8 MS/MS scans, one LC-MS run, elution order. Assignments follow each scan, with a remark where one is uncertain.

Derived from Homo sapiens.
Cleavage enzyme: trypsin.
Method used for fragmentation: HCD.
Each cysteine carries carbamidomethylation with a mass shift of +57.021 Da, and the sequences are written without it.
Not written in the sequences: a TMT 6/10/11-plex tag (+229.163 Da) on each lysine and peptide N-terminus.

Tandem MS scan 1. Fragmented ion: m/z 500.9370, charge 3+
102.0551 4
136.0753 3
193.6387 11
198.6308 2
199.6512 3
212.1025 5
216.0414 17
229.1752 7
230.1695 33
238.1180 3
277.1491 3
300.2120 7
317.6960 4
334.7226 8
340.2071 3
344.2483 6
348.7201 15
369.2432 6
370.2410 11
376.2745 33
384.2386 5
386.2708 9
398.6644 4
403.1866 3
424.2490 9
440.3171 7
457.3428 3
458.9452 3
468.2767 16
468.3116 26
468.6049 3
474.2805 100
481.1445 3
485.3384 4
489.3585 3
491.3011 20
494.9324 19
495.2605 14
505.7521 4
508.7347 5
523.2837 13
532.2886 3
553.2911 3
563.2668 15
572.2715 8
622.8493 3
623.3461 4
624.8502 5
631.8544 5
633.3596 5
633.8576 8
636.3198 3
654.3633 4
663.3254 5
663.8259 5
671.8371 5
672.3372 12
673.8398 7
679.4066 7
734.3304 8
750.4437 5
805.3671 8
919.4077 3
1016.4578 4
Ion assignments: 376.2745 -> y1 +K, 491.3011 -> y2 +D, 734.3304 -> y3 +Y[+79.9663], 805.3671 -> y4 +A, 403.1866 -> y4^2, 919.4077 -> y5 +N, 1016.4578 -> y6 +P, 508.7347 -> y6^2, 386.2708 -> b1 +R, 193.6387 -> b1^2, 485.3384 -> b2 +V, 348.7201 -> b4^2 +PN, 384.2386 -> b5^2 +A, 505.7521 -> b6^2 +Y[+79.9663], 563.2668 -> b7^2 +D, 468.3116 -> b2-NH3, 679.4066 -> b4-NH3, 340.2071 -> b4-NH3^2, 750.4437 -> b5-NH3, 457.3428 -> a2, 468.2767 -> prec-H3PO4^3, 494.9324 -> prec-H2O^3, 495.2605 -> prec-NH3^3, 212.1025 -> internal PN, 136.0753 -> immonium Y, 216.0414 -> immonium Y(ph), 230.1695 -> intact tag
Best hit: RVPNAY[+79.9663]DK
Assignment confidence: almost certain
Error: -0.8 ppm; Species: Homo sapiens; Stretches of unproven order: none

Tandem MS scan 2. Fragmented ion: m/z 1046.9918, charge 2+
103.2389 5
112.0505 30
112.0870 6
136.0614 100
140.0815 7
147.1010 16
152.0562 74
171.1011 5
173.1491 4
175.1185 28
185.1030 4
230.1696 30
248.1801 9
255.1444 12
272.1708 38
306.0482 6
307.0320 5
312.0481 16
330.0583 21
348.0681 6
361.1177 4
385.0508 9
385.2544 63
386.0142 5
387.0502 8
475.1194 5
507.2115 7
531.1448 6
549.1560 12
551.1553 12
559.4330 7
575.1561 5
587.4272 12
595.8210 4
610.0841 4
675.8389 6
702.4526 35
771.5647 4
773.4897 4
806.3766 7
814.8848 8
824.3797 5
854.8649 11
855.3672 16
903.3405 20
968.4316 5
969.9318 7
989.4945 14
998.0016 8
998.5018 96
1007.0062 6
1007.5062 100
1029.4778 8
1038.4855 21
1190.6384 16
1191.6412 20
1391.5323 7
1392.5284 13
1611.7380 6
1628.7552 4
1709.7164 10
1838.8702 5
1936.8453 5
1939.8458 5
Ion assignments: 175.1185 -> y1 +R, 272.1708 -> y2 +P, 385.2544 -> y3 +I, 903.3405 -> y6 +CY[+79.9663]D, 1391.5323 -> y11, 587.4272 -> b1 +K, 702.4526 -> b2 +D, 773.4897 -> b3 +A, 1190.6384 -> b7, 595.8210 -> b7^2, 675.8389 -> b8^2 +C, 854.8649 -> b10^2 +Y[+79.9663]D, 255.1444 -> y2-NH3, 559.4330 -> a1, 998.0016 -> prec-H3PO4^2, 1038.4855 -> prec-NH3^2, 112.0870 -> immonium R-NH3, 230.1696 -> intact tag, 855.3672 -> b10^2 iso1, 1191.6412 -> b7 iso1
Best hit: KDASSQDCY[+79.9663]DIPR
Assignment confidence: almost certain
Error: -0.6 ppm; Species: Homo sapiens; Stretches of unproven order: S4-D7, Y9-D10

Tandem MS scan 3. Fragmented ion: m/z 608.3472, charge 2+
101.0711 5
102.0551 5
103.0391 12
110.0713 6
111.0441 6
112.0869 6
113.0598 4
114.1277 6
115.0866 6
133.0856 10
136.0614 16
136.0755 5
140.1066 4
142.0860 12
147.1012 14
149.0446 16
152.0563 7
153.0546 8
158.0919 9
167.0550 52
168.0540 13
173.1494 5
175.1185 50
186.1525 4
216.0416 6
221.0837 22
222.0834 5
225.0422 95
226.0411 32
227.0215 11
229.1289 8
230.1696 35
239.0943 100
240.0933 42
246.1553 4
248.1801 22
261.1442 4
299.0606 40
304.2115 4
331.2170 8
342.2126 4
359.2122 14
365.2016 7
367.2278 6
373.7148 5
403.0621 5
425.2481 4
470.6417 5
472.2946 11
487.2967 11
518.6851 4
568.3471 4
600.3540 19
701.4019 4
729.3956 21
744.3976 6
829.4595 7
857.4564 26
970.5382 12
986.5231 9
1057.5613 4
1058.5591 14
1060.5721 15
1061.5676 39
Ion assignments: 175.1185 -> y1 +R, 246.1553 -> y2 +A, 487.2967 -> y4 +QL, 744.3976 -> y6 +QE, 359.2122 -> b1 +E, 472.2946 -> b2 +L, 600.3540 -> b3 +Q, 729.3956 -> b4 +E, 857.4564 -> b5 +Q, 970.5382 -> b6 +L, 158.0919 -> y1-NH3, 229.1289 -> y2-NH3, 342.2126 -> y3-NH3, 331.2170 -> a1, 701.4019 -> a4, 829.4595 -> a5, 101.0711 -> immonium Q, 102.0551 -> immonium E, 112.0869 -> immonium R-NH3, 230.1696 -> intact tag
Best hit: ELQEQLAR
Assignment confidence: almost certain
Error: -1.9 ppm; Species: Homo sapiens; Stretches of unproven order: none

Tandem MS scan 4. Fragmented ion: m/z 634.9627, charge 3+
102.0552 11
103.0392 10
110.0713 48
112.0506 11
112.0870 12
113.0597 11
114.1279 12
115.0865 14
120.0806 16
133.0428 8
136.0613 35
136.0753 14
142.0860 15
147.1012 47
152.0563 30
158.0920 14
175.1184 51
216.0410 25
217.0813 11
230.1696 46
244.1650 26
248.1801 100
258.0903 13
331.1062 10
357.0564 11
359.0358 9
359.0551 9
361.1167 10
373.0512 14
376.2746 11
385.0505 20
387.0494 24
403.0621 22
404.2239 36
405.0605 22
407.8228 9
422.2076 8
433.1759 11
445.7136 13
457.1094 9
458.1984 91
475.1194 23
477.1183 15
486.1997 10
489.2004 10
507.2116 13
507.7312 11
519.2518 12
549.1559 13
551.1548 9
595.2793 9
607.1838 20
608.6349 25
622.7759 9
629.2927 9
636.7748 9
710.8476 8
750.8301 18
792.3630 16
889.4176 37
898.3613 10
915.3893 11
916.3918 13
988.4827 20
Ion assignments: 175.1184 -> y1 +R, 404.2239 -> y3 +QT, 519.2518 -> y4 +D, 792.3630 -> y6 +CL, 889.4176 -> y7 +P, 988.4827 -> y8 +V, 915.3893 -> b5, 458.1984 -> b5^2, 507.7312 -> b6^2 +V, 158.0920 -> y1-NH3, 898.3613 -> b5-NH3, 486.1997 -> internal PCLD, 112.0870 -> immonium R-NH3, 133.0428 -> immonium C(cam), 136.0753 -> immonium Y, 216.0410 -> immonium Y(ph), 230.1696 -> intact tag, 916.3918 -> b5 iso1
Best hit: NRY[+79.9663]GDVPCLDQTR
Assignment confidence: almost certain
Error: +0.2 ppm; Species: Homo sapiens; Stretches of unproven order: N1-D5, C8-L9, Q11-T12

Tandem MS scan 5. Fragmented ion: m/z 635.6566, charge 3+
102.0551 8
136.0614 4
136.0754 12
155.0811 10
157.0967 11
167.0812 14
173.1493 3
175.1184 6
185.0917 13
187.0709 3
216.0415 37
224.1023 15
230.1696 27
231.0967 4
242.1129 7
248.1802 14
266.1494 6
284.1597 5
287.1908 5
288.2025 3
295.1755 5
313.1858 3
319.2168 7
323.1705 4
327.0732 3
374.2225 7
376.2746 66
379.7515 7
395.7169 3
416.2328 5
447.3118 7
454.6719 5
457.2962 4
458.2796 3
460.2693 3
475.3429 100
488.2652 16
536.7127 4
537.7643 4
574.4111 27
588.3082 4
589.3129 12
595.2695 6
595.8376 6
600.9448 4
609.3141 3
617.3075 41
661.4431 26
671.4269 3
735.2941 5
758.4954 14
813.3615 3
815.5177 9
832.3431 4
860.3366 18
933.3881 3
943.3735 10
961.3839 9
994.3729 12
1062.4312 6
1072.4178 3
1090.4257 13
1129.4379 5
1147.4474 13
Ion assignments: 376.2746 -> y1 +K, 475.3429 -> y2 +V, 574.4111 -> y3 +V, 661.4431 -> y4 +S, 758.4954 -> y5 +P, 379.7515 -> y5^2, 815.5177 -> y6 +G, 287.1908 -> b1 +G, 374.2225 -> b2 +S, 488.2652 -> b3 +N, 617.3075 -> b4 +E, 860.3366 -> b5 +Y[+79.9663], 961.3839 -> b6 +T, 1090.4257 -> b7 +E, 1147.4474 -> b8 +G, 943.3735 -> b6-H2O, 1072.4178 -> b7-H2O, 1129.4379 -> b8-H2O, 460.2693 -> a3, 589.3129 -> a4, 832.3431 -> a5, 933.3881 -> a6, 1062.4312 -> a7, 155.0811 -> internal GP, 157.0967 -> internal PS-CO, 167.0812 -> internal PS-H2O, 185.0917 -> internal PS, 187.0709 -> internal EG, 224.1023 -> internal GPS-H2O, 231.0967 -> internal TE, 242.1129 -> internal GPS, 266.1494 -> internal PSV-H2O, 284.1597 -> internal PSV, 102.0551 -> immonium E, 136.0754 -> immonium Y, 216.0415 -> immonium Y(ph), 230.1696 -> intact tag
Best hit: GSNEY[+79.9663]TEGPSVVK
Assignment confidence: highly likely
Error: +7.6 ppm; Species: Homo sapiens; Stretches of unproven order: none

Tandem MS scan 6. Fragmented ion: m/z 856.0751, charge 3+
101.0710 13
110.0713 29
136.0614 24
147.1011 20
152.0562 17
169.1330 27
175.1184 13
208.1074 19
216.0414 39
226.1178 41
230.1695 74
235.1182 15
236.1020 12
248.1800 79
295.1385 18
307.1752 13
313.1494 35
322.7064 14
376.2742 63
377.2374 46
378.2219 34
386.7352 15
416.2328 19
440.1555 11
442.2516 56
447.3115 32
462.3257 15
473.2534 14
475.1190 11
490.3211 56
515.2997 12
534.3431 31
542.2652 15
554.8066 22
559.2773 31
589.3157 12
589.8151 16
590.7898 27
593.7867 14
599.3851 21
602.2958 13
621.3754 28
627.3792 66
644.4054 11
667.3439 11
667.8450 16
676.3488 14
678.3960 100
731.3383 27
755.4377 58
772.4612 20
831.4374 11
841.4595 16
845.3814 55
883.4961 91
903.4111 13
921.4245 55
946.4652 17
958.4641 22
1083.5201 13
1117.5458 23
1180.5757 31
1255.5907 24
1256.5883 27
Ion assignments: 376.2742 -> y1 +K, 447.3115 -> y2 +A, 534.3431 -> y3 +S, 621.3754 -> y4 +S, 678.3960 -> y5 +G, 921.4245 -> y6 +Y[+79.9663], 1117.5458 -> y8 +PV, 559.2773 -> y8^2, 377.2374 -> b1 +F, 490.3211 -> b2 +I, 627.3792 -> b3 +H, 755.4377 -> b4 +Q, 378.2219 -> b4^2, 883.4961 -> b5 +Q, 442.2516 -> b5^2, 554.8066 -> b7^2 +PQ, 903.4111 -> y6-H2O, 593.7867 -> y9-H2O^2, 589.3157 -> b8-H3PO4^2, 676.3488 -> b10-H3PO4^2, 462.3257 -> a2, 599.3851 -> a3, 226.1178 -> internal QP, 440.1555 -> internal PVY[+79.9663], 475.1190 -> internal Y[+79.9663]GSS, 101.0710 -> immonium Q, 110.0713 -> immonium H, 216.0414 -> immonium Y(ph), 230.1695 -> intact tag, 589.8151 -> b8-H3PO4^2 iso1
Best hit: FIHQQPQS[+79.9663]SSPVY[+79.9663]GSSAK
Assignment confidence: about even
Close rivals: FIHQQPQSSS[+79.9663]PVY[+79.9663]GSSAK - less likely
Too few site-determining ions to place the modification firmly.
Species: Homo sapiens

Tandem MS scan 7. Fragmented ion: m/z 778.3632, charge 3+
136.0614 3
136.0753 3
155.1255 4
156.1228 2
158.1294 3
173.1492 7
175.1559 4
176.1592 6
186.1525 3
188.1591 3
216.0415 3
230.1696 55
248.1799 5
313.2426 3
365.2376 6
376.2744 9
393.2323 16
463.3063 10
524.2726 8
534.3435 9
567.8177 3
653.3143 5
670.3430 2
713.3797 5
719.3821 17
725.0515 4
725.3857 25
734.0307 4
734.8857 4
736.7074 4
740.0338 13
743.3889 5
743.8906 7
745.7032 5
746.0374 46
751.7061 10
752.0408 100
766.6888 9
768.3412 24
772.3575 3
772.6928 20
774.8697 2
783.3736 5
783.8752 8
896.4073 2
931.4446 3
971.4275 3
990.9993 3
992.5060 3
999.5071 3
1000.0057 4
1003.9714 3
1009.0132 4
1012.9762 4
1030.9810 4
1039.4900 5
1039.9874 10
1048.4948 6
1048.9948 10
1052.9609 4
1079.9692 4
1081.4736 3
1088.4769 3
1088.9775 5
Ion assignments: 376.2744 -> y1 +K, 463.3063 -> y2 +S, 534.3435 -> y3 +A, 567.8177 -> y5^2 +Y[+79.9663]K, 783.3736 -> y8^2 +STY[+79.9663], 393.2323 -> b1 +Y, 524.2726 -> b2 +M, 653.3143 -> b3 +E, 768.3412 -> b4 +D, 896.4073 -> y10-H2O^2, 365.2376 -> a1, 745.7032 -> prec-H3PO4^3, 772.3575 -> prec-H2O^3, 772.6928 -> prec-NH3^3, 136.0753 -> immonium Y, 216.0415 -> immonium Y(ph), 230.1696 -> intact tag, 783.8752 -> y8^2 iso1
Best hit: YMEDSTY[+79.9663]Y[+79.9663]KASK
Assignment confidence: highly likely
Error: -1.3 ppm; Species: Homo sapiens; Stretches of unproven order: S5-Y7, Y8-K9

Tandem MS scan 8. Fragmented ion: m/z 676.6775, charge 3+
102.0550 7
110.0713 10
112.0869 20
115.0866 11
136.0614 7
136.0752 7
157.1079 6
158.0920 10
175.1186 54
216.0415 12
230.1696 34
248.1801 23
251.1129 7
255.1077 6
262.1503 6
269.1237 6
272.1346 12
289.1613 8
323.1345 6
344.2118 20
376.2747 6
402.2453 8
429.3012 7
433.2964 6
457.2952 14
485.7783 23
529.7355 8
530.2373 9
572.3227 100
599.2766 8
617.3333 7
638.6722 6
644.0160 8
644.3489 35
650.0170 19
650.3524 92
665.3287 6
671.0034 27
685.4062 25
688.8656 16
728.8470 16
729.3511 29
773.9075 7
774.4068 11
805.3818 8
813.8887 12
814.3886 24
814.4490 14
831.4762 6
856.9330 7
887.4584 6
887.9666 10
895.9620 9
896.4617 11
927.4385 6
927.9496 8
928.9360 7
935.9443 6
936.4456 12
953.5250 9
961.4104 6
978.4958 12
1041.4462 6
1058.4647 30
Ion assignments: 175.1186 -> y1 +R, 289.1613 -> y2 +N, 402.2453 -> y3 +L, 617.3333 -> y5 +TN, 961.4104 -> y7 +TY[+79.9663], 1058.4647 -> y8 +P, 529.7355 -> y8^2, 728.8470 -> y11^2 +IER, 344.2118 -> b1 +N, 457.2952 -> b2 +L, 572.3227 -> b3 +D, 685.4062 -> b4 +I, 814.4490 -> b5 +E, 485.7783 -> b6^2 +R, 813.8887 -> b11^2, 157.1079 -> y1-H2O, 158.0920 -> y1-NH3, 272.1346 -> y2-NH3, 1041.4462 -> y8-NH3, 599.2766 -> y9-NH3^2, 953.5250 -> b6-NH3, 805.3818 -> b11-NH3^2, 429.3012 -> a2, 644.0160 -> prec-H3PO4^3, 671.0034 -> prec-NH3^3, 102.0550 -> immonium E, 112.0869 -> immonium R-NH3, 136.0752 -> immonium Y, 216.0415 -> immonium Y(ph), 230.1696 -> intact tag, 530.2373 -> y8^2 iso1, 814.3886 -> b11^2 iso1
Best hit: NLDIERPTY[+79.9663]TNLNR
Assignment confidence: almost certain
Error: +3.3 ppm; Stretches of unproven order: T8-Y9, T10-N11